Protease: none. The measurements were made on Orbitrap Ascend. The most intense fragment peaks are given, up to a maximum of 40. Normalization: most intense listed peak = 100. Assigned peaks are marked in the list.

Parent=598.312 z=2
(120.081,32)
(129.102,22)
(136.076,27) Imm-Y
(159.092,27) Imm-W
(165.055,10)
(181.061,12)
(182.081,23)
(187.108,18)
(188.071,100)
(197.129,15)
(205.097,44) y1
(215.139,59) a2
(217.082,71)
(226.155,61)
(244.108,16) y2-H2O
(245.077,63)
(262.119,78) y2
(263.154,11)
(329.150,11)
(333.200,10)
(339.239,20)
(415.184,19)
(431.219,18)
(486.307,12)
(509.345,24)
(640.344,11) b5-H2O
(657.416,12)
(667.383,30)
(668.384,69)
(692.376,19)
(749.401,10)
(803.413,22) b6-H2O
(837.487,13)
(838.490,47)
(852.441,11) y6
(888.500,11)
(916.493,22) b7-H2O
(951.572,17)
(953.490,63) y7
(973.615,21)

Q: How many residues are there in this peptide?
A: A total of 9 residues.

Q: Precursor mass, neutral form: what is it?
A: M = (m/z − 1.00728) × 2 = 1194.609 Da.

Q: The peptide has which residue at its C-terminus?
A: Tryptophan (W)

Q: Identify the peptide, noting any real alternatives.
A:
- EITKWYLGW: 0.99

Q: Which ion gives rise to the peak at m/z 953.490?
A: That peak, m/z 953.490, is y7: the last 7 residues (TKWYLGW), charge 1+.

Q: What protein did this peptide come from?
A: Tuftelin-interacting protein 11 (TFIP11, Q9UBB9), residues 678 to 686.

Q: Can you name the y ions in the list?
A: y1, y2, y6 and y7.